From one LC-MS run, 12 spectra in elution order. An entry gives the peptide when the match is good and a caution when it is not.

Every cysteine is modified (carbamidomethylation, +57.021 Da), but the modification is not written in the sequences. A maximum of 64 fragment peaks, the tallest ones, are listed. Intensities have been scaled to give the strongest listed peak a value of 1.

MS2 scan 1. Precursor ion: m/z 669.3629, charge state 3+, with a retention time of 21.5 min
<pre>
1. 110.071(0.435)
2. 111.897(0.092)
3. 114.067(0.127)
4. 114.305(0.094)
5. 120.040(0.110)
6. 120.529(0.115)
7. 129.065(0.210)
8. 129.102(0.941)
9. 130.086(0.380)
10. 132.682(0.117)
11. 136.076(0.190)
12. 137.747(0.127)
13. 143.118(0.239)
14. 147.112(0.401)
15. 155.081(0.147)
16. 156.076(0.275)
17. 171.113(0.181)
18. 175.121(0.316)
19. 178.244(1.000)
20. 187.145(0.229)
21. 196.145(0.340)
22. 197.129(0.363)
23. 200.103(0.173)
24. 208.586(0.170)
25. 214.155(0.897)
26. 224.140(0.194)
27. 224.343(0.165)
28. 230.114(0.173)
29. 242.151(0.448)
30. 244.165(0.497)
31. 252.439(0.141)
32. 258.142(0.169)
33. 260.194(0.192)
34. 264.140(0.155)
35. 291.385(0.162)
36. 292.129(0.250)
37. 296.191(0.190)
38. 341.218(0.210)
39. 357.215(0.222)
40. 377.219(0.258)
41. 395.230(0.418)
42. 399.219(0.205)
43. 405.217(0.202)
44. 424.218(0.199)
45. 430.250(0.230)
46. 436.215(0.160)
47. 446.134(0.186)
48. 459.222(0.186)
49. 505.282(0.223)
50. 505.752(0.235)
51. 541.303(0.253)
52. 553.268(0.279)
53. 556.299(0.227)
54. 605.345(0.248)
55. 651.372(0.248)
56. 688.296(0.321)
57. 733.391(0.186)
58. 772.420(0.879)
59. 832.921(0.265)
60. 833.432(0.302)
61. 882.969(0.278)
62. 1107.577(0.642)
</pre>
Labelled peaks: immonium H (110.071); y1-H2O (129.102); y1-NH3 (130.086); y1 (147.112); a2 (214.155); b2-H2O (224.140); internal TGA (230.114); b2 (242.151); y2 (260.194); b3 (341.218); b4-NH3 (395.230); b5 (541.303); y8 (772.420); y17++ (832.921); y11 (1107.577)
Potential peptides:
  QIVAETGAKPTHPGADTALK selected as M+1 | fairly high
PTMs: none; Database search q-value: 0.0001

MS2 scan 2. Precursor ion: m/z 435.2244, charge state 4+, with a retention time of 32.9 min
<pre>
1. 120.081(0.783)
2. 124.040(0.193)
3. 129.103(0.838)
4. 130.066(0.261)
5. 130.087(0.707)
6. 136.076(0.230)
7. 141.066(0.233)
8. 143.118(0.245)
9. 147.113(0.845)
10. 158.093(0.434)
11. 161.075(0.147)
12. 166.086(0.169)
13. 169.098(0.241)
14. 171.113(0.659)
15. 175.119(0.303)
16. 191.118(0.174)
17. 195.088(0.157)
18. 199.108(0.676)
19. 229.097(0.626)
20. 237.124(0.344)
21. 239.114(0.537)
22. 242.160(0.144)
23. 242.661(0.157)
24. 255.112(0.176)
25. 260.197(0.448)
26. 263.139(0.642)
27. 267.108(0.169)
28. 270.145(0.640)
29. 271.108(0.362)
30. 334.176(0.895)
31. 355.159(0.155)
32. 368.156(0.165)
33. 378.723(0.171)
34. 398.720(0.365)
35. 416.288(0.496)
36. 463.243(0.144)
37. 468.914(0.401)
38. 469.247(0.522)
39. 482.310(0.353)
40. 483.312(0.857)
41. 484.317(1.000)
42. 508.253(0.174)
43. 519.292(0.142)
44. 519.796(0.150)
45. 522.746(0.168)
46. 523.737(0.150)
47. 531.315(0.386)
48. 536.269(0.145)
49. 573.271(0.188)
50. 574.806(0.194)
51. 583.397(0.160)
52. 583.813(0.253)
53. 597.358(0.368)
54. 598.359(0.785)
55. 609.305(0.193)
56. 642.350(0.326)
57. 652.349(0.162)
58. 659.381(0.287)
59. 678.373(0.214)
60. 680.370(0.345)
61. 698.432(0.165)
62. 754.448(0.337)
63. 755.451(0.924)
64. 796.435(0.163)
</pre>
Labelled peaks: immonium F (120.081); y1-H2O (129.103); y1-NH3 (130.087); y1 (147.113); a2 (158.093); y2 (260.197); internal THE (368.156); y7++ (398.720); y4 (416.288); y13+++ (468.914); y13+++ M+1 (469.247); y10++ (519.292); y10++ M+1 (519.796); y5 (531.315); y11-H2O++ (574.806); y11++ (583.813); y6-NH3 (642.350); y12++ (652.349); y6 (659.381); y7 (796.435)
Potential peptides:
  NAFTHEAGIHQDGVLK selected as M+1 | high
PTMs: none; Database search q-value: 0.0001

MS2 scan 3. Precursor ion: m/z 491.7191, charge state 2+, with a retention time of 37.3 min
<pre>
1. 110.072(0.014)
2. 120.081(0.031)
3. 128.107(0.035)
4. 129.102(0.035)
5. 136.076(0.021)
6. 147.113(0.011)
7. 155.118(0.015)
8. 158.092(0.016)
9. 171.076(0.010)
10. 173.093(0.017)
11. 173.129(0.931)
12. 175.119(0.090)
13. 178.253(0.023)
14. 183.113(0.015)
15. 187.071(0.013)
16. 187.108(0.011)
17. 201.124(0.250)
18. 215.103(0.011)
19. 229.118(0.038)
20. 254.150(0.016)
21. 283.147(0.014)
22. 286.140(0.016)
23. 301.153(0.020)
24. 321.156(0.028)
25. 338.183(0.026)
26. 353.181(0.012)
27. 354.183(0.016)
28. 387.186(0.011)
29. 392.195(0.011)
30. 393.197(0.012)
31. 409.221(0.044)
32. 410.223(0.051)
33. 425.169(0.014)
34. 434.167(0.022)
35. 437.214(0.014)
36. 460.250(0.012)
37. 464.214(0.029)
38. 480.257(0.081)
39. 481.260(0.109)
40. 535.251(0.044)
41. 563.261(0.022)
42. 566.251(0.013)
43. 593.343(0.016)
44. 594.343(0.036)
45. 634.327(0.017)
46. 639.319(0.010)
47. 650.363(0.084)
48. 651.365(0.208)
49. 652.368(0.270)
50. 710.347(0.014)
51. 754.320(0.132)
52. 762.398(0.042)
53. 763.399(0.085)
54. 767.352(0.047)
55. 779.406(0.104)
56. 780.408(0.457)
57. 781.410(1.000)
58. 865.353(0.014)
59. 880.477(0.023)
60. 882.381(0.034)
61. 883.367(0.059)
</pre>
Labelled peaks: immonium F (120.081); y1-NH3 (158.092); y1 (175.119); a2 (201.124); b2 (229.118); b3 (286.140); y3 (437.214); y4 (566.251); y6 (754.320); y7-H2O (865.353); y7 (883.367)
Potential peptides:
  VEGMEFDR | medium

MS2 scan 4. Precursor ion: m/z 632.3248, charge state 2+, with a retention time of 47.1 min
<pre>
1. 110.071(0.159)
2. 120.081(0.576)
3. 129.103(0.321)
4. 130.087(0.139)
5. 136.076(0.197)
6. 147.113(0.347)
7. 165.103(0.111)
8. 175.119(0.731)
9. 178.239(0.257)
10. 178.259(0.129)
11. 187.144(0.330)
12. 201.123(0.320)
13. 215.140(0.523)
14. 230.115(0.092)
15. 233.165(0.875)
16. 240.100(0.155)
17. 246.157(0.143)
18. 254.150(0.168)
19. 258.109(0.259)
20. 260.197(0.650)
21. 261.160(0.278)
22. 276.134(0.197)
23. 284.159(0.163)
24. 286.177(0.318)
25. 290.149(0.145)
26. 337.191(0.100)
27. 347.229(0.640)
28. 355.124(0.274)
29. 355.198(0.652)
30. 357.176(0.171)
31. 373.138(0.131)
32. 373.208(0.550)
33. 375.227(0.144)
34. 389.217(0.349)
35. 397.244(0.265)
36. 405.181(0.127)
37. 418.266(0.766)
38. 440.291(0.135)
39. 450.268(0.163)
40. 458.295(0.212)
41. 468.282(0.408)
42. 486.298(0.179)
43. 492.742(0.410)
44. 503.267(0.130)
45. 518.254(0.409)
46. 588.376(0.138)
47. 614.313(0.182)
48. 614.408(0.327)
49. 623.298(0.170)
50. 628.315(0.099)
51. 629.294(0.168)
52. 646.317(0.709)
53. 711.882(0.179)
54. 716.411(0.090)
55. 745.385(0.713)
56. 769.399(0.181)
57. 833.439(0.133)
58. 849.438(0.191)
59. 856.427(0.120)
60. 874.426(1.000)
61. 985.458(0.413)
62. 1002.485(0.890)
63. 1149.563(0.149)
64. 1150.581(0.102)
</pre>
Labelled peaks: immonium F (120.081); y1 (175.119); internal QE-CO (230.115); a2 (233.165); internal QE-H2O (240.100); internal QE (258.109); b2 (261.160); internal FQ (276.134); y2 (290.149); internal QEV (357.176); b3 (389.217); y8-H2O++ (492.742); b4 (518.254); p-NH3++ (623.298); y5-H2O (628.315); y5-NH3 (629.294); y5 (646.317); b6 (745.385); b7-H2O (856.427); b7 (874.426); y8-NH3 (985.458); y8 (1002.485); y9 (1149.563)
Potential peptides:
  LFQEVQEVDR selected as M+1 | high
PTMs: none; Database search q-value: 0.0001

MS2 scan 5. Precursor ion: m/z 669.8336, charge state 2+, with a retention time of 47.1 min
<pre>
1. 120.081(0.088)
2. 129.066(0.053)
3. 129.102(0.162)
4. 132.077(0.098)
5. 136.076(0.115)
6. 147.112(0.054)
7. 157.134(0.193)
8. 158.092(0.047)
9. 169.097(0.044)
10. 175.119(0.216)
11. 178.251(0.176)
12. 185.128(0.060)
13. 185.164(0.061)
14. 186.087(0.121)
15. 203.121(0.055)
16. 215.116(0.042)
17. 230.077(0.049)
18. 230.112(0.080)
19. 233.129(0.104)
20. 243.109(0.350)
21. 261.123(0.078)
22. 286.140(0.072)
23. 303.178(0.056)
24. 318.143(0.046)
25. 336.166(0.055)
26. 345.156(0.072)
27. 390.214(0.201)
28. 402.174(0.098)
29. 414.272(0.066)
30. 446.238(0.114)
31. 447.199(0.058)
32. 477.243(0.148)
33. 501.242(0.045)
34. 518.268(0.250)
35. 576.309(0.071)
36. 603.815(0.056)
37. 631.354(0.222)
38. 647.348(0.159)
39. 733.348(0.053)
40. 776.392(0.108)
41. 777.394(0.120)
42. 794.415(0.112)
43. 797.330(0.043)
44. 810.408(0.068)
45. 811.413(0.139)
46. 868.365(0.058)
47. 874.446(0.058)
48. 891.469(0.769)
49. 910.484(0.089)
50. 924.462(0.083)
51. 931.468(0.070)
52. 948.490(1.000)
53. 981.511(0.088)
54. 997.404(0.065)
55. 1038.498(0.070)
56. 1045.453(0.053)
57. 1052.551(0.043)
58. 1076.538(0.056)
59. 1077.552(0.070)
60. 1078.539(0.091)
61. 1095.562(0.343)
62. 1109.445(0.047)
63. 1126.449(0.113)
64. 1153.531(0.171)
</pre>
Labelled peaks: immonium F (120.081); immonium Y (136.076); y1-NH3 (158.092); y1 (175.119); internal GQ (186.087); a3 (215.116); internal PY-CO (233.129); b3 (243.109); internal PY (261.123); y2 (303.178); internal GPY (318.143); y3 (390.214); y7++ (446.238); b5 (447.199); y4-NH3 (501.242); y4 (518.268); y5 (631.354); y6-NH3 (777.394); y6 (794.415); y7-NH3 (874.446); y7 (891.469); y8-NH3 (931.468); y8 (948.490); y9-H2O (1077.552); y9-NH3 (1078.539); y9 (1095.562)
Potential peptides:
  GGQFGPYLQSQR selected as M+1 | high
PTMs: none; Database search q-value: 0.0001

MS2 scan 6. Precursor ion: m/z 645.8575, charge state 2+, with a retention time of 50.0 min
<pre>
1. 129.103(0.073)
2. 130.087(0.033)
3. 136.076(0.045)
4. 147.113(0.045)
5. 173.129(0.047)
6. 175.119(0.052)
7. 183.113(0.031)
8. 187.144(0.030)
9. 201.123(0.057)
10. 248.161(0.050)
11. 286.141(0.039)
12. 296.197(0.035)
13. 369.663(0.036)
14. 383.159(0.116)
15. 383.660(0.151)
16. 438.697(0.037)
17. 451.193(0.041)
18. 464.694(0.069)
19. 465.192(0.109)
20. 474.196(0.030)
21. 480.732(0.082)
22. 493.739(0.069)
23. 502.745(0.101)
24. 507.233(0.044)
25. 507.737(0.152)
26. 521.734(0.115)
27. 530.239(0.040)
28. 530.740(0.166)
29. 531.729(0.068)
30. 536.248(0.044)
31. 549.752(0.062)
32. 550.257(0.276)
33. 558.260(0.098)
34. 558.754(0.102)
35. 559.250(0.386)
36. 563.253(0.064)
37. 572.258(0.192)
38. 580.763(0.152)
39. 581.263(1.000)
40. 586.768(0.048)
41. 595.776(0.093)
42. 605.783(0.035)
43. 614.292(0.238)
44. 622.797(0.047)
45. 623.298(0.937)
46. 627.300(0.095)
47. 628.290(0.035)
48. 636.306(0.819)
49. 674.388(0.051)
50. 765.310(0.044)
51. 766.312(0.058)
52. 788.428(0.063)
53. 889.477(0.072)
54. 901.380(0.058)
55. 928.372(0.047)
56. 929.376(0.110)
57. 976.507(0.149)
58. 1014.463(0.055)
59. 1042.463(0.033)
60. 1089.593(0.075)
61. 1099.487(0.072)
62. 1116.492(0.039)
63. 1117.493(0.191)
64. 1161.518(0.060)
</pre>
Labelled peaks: a2 (173.129); y1 (175.119); b2-H2O (183.113); b2 (201.123); b3-H2O (296.197); y6 (674.388); y7 (788.428); y8 (889.477); y9 (976.507); y10 (1089.593)
Potential peptides:
  VTLSTNGTLIDR selected as M+1 | fairly high
PTMs: none; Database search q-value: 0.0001

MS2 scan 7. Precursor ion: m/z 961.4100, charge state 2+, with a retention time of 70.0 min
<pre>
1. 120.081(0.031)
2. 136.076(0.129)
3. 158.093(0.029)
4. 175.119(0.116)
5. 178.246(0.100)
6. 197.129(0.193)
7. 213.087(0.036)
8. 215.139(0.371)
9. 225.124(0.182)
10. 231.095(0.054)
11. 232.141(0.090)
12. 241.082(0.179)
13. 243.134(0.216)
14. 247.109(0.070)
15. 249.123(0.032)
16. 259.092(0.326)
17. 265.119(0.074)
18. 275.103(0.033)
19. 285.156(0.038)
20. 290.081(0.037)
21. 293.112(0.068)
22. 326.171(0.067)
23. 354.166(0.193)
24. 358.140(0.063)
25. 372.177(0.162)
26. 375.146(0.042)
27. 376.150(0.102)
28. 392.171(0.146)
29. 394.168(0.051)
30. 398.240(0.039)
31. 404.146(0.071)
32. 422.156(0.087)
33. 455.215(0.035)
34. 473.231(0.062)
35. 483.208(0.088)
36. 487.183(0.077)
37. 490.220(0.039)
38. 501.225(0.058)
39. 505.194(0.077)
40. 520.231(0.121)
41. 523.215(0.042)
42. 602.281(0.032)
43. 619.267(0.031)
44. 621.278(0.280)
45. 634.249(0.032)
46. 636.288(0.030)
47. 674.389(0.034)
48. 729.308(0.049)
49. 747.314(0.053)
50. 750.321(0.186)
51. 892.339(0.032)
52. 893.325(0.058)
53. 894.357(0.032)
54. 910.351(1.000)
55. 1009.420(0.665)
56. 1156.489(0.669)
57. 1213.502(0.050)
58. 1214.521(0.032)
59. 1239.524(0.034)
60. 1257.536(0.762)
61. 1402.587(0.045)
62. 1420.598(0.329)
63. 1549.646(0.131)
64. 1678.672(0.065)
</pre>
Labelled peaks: immonium F (120.081); immonium Y (136.076); y1-NH3 (158.093); y1 (175.119); internal ET-H2O (213.087); a2 (215.139); b2-H2O (225.124); internal ET (231.095); y2 (232.141); internal EE-H2O (241.082); b2 (243.134); internal YT-H2O (247.109); internal TF (249.123); internal EE (259.092); internal YT (265.119); internal EY-H2O (275.103); internal CE (290.081); internal EY (293.112); b3-H2O (354.166); b3 (372.177); y3-NH3 (375.146); y3 (392.171); internal EEY-H2O (404.146); internal EEY (422.156); b4-H2O (483.208); y4 (520.231); y5 (621.278); b6-H2O (747.314); y6 (750.321); y7-H2O (892.339); y7-NH3 (893.325); y7 (910.351); y8 (1009.420); y9 (1156.489); y10-H2O (1239.524); y10 (1257.536); y11-H2O (1402.587); y11 (1420.598); y12 (1549.646); y13 (1678.672)
Potential peptides:
  ELEEYTFVCETQCGR selected as M+1 | high
PTMs: only the fixed ones; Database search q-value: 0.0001; From protein: UBA/THIF-type NAD/FAD binding fold protein (Moth_1970, Q2RH21)

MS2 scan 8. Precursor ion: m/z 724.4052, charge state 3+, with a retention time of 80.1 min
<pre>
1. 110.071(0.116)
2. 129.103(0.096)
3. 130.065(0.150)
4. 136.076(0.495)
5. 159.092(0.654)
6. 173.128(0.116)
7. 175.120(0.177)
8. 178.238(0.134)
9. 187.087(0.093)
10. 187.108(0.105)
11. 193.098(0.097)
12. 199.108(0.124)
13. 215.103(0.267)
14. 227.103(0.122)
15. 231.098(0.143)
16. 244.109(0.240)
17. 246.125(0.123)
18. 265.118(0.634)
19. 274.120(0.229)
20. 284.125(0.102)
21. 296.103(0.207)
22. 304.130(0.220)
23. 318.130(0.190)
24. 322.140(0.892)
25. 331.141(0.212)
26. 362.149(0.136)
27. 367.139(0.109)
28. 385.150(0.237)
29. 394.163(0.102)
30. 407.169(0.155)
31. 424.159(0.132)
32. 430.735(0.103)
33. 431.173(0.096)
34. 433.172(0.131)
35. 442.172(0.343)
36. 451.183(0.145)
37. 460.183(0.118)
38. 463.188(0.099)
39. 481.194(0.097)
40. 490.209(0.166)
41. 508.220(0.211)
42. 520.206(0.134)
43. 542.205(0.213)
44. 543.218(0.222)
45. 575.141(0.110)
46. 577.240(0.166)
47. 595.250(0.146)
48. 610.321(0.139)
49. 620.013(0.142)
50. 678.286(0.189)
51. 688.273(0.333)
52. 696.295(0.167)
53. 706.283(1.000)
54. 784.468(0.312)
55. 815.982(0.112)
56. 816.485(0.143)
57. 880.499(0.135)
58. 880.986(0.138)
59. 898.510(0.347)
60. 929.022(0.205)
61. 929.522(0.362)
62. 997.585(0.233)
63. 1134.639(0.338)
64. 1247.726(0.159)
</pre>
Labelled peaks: immonium H (110.071); y1 (175.120); a2 (187.108); b2 (215.103); y7 (784.468); y15++ (815.982); y15++ M+1 (816.485); y16++ (880.499); y8 (898.510); y17++ (929.022); y17++ M+1 (929.522); y9 (997.585); y10 (1134.639); y11 (1247.726)
Potential peptides:
  VDVPEGINVIHVNPAQVTIR selected as M+1 | high
PTMs: none; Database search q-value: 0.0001; From protein: YbbR-like protein (Moth_2247, Q2RGA5)

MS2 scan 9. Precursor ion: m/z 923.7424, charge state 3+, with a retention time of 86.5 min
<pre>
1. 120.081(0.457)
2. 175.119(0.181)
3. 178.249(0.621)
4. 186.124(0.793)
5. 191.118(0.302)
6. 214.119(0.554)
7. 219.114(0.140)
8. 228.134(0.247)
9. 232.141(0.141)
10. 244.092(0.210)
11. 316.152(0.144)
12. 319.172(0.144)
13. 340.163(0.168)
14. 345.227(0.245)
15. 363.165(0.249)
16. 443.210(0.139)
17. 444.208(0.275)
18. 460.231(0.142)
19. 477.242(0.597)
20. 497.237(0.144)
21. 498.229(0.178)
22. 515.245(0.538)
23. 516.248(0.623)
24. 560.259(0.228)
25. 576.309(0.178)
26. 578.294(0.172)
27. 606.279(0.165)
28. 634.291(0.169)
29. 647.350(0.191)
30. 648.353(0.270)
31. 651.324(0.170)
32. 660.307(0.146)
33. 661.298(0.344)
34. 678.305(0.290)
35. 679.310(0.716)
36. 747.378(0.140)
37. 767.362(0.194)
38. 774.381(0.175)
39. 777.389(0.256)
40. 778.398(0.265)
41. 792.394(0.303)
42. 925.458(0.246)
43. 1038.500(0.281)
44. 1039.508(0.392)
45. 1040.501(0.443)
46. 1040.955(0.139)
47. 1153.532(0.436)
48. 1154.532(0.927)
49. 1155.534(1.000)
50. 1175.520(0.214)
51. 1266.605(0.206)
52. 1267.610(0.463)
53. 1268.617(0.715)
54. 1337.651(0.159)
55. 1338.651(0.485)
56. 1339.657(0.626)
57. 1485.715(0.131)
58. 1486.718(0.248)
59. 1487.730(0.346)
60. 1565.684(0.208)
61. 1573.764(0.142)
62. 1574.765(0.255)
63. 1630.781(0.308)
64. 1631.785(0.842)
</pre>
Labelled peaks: immonium F (120.081); y1 (175.119); a2 (191.118); b2 (219.114); y2 (232.141); a3 (319.172); y3 (345.227); y7 (767.362); y18++ (1040.955); y21++ (1154.532); y11 (1175.520)
Potential peptides:
  AFQDAGVTEFHFQ(deam)DSTGYGYSDLGR | medium
  AFQ(deam)DAGVTEFHFQDSTGYGYSDLGR | very low
  AFQDAGVTEFHFQDSTGYGYSDLGR selected as M+1 | very low
The extra dalton could be deamidation or an isotope peak.

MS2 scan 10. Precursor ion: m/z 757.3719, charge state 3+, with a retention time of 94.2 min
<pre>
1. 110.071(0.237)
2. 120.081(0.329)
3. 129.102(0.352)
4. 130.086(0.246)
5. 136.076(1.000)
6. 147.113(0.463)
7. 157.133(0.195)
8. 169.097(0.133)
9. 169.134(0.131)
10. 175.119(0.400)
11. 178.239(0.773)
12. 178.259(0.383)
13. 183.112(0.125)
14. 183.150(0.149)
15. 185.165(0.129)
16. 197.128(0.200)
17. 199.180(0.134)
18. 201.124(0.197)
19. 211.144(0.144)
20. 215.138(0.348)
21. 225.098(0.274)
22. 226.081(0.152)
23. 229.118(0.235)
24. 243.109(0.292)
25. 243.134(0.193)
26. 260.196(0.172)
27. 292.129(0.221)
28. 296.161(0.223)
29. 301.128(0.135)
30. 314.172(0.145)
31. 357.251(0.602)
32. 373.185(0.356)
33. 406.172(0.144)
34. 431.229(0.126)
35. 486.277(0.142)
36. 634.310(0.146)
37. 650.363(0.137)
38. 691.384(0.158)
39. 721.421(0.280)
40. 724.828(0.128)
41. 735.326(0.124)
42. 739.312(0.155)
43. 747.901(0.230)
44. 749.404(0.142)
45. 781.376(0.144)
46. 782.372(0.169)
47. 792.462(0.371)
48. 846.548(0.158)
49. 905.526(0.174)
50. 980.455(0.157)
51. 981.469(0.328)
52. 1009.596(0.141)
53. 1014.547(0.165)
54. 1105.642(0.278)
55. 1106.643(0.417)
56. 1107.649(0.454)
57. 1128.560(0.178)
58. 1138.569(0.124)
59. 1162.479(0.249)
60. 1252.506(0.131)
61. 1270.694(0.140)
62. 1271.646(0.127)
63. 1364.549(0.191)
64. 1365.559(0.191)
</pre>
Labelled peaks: immonium H (110.071); immonium F (120.081); y1-H2O (129.102); y1-NH3 (130.086); immonium Y (136.076); y1 (147.113); a2 (201.124); b2 (229.118); y2 (260.196); y6 (721.421); b13++ (739.312); y7 (792.462); b10 (1162.479); b12 (1364.549); b12 M+1 (1365.559)
Potential peptides:
  IDAAYFHNDDMALAAYQVIK selected as M+1 | fairly high
PTMs: none; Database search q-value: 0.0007; From protein: Monosaccharide ABC transporter substrate-binding protein, CUT2 family (Moth_0699, Q2RKM1)

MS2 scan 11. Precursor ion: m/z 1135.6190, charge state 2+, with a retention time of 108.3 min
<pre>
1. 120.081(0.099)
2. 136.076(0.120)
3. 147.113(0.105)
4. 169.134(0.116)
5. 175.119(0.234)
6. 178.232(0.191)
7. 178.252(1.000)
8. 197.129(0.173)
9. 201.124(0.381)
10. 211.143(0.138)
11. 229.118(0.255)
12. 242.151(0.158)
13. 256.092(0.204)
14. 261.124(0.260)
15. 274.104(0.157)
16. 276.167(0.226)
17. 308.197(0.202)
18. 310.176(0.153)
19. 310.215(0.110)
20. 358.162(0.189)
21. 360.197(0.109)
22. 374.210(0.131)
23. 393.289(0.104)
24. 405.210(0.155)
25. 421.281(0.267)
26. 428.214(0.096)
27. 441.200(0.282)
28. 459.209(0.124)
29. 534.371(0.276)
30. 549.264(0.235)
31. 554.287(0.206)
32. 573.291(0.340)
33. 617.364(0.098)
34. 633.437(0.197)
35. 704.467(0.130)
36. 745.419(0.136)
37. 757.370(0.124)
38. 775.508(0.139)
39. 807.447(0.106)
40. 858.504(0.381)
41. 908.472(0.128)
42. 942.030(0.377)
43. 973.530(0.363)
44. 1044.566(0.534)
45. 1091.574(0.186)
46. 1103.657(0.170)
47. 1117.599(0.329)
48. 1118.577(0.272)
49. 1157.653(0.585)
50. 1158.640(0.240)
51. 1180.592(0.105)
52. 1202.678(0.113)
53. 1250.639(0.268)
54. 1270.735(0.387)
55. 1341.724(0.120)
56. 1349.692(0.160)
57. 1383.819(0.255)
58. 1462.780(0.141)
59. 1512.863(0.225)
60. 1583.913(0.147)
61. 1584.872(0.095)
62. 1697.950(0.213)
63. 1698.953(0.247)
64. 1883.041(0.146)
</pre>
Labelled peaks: y1 (175.119); a2 (201.124); b2 (229.118); y2 (276.167); b3 (358.162); y3 (405.210); internal INAE (428.214); b4-H2O (441.200); b4 (459.209); b5-H2O (554.287); y5 (617.364); y6 (745.419); b7 (757.370); y7 (858.504); y8 (973.530); y9 (1044.566); y10 (1157.653); y11 (1270.735); y12 (1383.819); y13 (1512.863); y14 (1583.913); y15 (1697.950); y15 M+1 (1698.953)
Potential peptides:
  DLETINAELLLADLQLVETR selected as M+1 | high
PTMs: none; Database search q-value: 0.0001

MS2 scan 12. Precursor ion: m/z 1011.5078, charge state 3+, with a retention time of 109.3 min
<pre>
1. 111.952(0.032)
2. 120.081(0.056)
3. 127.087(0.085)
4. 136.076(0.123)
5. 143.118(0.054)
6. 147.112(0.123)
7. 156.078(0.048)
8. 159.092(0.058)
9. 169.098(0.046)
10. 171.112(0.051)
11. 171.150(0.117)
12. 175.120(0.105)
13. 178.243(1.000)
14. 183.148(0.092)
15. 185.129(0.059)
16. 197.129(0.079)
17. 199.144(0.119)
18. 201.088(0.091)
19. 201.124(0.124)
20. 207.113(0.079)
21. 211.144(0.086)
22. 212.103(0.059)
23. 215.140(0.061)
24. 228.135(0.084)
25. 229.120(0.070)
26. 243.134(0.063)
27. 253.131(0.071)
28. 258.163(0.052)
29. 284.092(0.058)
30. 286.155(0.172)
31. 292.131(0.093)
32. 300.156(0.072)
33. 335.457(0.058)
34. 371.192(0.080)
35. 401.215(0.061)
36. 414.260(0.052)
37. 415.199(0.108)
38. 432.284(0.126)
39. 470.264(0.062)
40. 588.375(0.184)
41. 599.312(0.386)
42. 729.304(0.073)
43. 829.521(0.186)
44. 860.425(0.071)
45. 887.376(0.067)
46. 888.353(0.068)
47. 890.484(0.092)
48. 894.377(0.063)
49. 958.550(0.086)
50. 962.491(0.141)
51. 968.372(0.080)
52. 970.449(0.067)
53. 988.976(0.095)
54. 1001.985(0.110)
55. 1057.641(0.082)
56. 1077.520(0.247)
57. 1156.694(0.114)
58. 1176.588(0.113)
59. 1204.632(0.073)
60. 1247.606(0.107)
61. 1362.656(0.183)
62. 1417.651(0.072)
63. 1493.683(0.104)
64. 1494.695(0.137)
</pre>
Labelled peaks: y1 (147.112); immonium W (159.092); y2-NH3 (201.124); b2 (228.135); y4 (432.284); y6 (588.375); y9 (829.521); b7 (887.376); y10 (958.550); y11 (1057.641); y12 (1156.694)
Potential peptides:
  INNWETEMTNDDLEAVVVEGLAGVTLAK selected as M+1 | fairly high
PTMs: none; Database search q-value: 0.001; From protein: Citrate lyase (Moth_0400, Q2RLF5)

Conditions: The sample is from Moorella thermoacetica ATCC 39073. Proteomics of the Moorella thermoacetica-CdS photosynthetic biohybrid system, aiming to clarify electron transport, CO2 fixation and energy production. The sample was digested using trypsin. Which instrument and fragmentation? Orbitrap Fusion Lumos and HCD.